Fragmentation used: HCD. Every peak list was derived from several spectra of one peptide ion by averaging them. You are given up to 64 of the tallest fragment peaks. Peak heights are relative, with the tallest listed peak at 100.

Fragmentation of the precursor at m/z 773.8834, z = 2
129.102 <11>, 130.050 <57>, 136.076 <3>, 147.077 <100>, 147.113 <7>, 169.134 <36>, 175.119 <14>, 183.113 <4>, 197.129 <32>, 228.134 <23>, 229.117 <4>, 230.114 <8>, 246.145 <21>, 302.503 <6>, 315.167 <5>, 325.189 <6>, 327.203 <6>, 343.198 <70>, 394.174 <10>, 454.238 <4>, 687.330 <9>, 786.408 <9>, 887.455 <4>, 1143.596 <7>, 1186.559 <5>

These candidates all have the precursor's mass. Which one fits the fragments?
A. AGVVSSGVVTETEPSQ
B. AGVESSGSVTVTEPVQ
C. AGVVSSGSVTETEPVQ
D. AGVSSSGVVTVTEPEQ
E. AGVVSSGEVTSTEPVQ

E
Matches among the b and y ions: 3 for A, 4 for B, 5 for C, 3 for D and 8 for E.

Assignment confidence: secure, 99%
Fragment annotation: 130.050 is y1-NH3 | 147.077 is y1 | 169.134 is int. PV-CO | 197.129 is int. PV | 228.134 is b3 | 229.117 is y2-NH3 | 246.145 is y2 | 325.189 is y3-H2O | 327.203 is b4 | 343.198 is y3 | 687.330 is b8 | 786.408 is b9 | 887.455 is b10 | 1186.559 is b13-H2O